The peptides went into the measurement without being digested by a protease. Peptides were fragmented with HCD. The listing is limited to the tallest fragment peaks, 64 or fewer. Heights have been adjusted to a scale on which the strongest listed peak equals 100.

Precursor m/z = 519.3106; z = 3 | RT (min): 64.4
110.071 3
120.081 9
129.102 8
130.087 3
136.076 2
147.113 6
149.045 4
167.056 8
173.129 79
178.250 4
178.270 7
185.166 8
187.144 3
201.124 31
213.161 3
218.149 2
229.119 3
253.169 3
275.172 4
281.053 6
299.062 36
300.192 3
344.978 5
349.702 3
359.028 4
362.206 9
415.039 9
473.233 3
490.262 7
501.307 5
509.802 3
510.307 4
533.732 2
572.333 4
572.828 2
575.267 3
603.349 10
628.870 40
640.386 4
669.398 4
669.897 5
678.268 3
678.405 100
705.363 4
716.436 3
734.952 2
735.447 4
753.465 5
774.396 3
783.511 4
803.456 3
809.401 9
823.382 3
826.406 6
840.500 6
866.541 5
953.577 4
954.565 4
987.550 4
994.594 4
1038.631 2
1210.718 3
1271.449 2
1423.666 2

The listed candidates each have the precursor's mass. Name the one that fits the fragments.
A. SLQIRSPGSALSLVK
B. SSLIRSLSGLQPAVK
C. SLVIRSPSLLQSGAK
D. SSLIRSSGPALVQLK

SLVIRSPSLLQSGAK, labeled C. Totals of matched b and y ions: 4 for A, 2 for B, 19 for C and 2 for D.

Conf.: 99%
What each peak is: 678.405 = y13^2, 173.129 = a2, 628.870 = y12^2, 201.124 = b2, 603.349 = y6, 362.206 = y4, 129.102 = y1-18, 185.166 = internal LV-28, 490.262 = y5, 840.500 = b8, 147.113 = y1, 669.897 = b13^2, 753.465 = b7, 669.398 = y13-18^2, 987.550 = y10, 572.333 = y11^2, 953.577 = b9, 735.447 = b7-18, 275.172 = y3, 130.087 = y1-17, 716.436 = y7, 473.233 = y5-17, 213.161 = internal LV, 803.456 = y8, 300.192 = b3, 218.149 = y2, 734.952 = y14^2